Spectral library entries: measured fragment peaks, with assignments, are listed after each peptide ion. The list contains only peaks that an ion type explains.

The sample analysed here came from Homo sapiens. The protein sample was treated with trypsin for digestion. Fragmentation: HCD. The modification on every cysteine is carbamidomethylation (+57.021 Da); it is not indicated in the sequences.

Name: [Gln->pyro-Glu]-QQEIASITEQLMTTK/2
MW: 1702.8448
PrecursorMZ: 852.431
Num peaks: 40
129.103 5 y1-H2O
130.087 6 y1-NH3
147.114 7 y1
185.129 1 IA internal
187.146 2 IT-CO internal
197.129 8 IT-H2O internal
201.125 2 SI internal
203.104 1 TT internal
212.105 7 a2
215.140 5 IT internal
222.088 2 b2-H2O
223.073 4 b2-NH3
240.099 69 b2
242.151 1 QL internal
243.135 1 EI internal
248.162 9 y2
341.148 9 a3
349.210 21 y3
351.133 2 b3-H2O
352.116 17 b3-NH3
359.159 2 TEQ internal
369.143 100 b3
454.232 24 a4
462.244 2 y4-H2O
464.217 2 b4-H2O
465.204 1 b4-NH3
472.245 1 ITEQ internal
480.252 16 y4
482.227 41 b4
553.265 11 b5
593.338 5 y5
622.287 7 b6-H2O
704.369 4 y6-NH3
721.398 4 y6
850.436 5 y7
951.488 23 y8
1064.569 6 y9
1151.605 16 y10
1204.630 2 y11-H2O
1222.640 11 y11
Confidence in the match: firm